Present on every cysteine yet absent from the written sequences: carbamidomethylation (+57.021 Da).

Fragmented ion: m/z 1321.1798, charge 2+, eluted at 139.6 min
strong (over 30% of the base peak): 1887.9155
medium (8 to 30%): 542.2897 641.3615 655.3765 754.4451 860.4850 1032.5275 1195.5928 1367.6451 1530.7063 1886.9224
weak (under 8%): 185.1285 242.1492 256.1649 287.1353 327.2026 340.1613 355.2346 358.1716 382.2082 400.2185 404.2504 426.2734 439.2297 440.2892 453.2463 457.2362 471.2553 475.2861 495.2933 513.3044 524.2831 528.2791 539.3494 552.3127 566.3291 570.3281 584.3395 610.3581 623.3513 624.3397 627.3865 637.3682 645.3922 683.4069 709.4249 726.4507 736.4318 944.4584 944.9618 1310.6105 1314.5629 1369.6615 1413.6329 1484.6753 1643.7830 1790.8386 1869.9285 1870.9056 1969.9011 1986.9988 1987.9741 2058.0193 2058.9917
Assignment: LALSQAAVPFIYGN(+0.98)YGDTNAVASGLK
Estimated confidence: very high
Modified residues: deamidation on N14; Calculated monoisotopic mass: 2640.3435 Da; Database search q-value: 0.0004; Source protein: Ferredoxin oxidoreductase beta subunit (forB2, O67230); Taxon: Aquifex aeolicus; Order not shown by the fragments: L1-A2, L3-Q5, G16-D17, T18-N19, A20-V21, S23-K26
Matched peaks: 185.1285: b_2 | 242.1492: int(AAV) | 287.1353: int(SQA) | 358.1716: int(SQAA) | 400.2185: int(ALSQ) | 404.2504: y_4 | 475.2861: y_5 | 495.2933: b_5-H2O | 513.3044: b_5 | 566.3291: b_6-H2O | 584.3395: b_6 | 627.3865: y_7-H2O | 637.3682: b_7-H2O | 645.3922: y_7 | 655.3765: b_7 | 726.4507: a_8 | 736.4318: b_8-H2O | 754.4451: b_8 | 860.4850: y_9 | 944.4584: y_18^2 | 944.9618: y_18^2 13C | 1032.5275: y_11 | 1195.5928: y_12 | 1310.6105: y_13 | 1367.6451: y_14 | 1530.7063: y_15 | 1643.7830: y_16 | 1790.8386: y_17 | 1887.9155: y_18 | 1986.9988: y_19 | 2058.0193: y_20

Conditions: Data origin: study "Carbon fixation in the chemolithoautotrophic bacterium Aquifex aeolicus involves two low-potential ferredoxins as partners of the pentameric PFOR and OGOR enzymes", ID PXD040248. The biological material was derived from Aquifex aeolicus. Sample conditions: strain: VF5; material: cells; medium: SME mineral medium with thiosulfate under H2/CO2; time: late exponential phase; extract: total protein extract (5% SDS), S-Trap digestion. The protease here was trypsin. MS/MS on Q Exactive, fragmentation by HCD.